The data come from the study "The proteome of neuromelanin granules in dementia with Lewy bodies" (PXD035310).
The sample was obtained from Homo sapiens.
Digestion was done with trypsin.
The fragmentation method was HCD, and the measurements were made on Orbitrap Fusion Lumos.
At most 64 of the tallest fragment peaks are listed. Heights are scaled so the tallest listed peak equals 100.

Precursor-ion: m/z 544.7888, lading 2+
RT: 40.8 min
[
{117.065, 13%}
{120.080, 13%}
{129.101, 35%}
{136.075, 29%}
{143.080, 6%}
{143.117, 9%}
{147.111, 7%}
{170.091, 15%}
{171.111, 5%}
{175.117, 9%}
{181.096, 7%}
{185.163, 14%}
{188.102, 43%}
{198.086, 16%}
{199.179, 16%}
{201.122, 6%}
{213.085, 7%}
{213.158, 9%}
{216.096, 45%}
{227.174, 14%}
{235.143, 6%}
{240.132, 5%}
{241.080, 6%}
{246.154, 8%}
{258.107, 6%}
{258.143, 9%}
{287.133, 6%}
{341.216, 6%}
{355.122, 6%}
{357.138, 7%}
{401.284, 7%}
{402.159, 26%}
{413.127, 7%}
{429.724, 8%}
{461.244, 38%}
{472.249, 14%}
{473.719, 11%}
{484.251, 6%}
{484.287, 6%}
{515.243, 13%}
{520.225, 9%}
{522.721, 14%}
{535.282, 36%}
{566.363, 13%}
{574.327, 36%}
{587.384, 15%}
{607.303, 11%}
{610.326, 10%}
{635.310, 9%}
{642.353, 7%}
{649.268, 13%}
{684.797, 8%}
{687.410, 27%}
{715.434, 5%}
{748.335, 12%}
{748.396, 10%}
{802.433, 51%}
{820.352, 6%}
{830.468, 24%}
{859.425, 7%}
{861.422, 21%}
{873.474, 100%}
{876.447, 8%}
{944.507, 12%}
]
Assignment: (cam)-SAADLISQAR
How sure: high, 85%
Chemical formula: C44H77N15O17
Mass error: +0.8 ppm
Intensity explained: 50%
Protein's organism: Homo sapiens
Ion assignments: y1 (175.117) | y2 (246.154) | y4 (461.244) | y5 (574.327) | y6 (687.410) | y7 (802.433) | y8 (873.474) | y9 (944.507) | b2 (216.096) | b3 (287.133) | b4 (402.159) | b5 (515.243) | b2-H2O (198.086) | a1 (117.065) | a2 (188.102) | internal AA (143.080) | internal LI-CO (199.179) | internal IS (201.122) | internal LI (227.174) | internal AAD (258.107)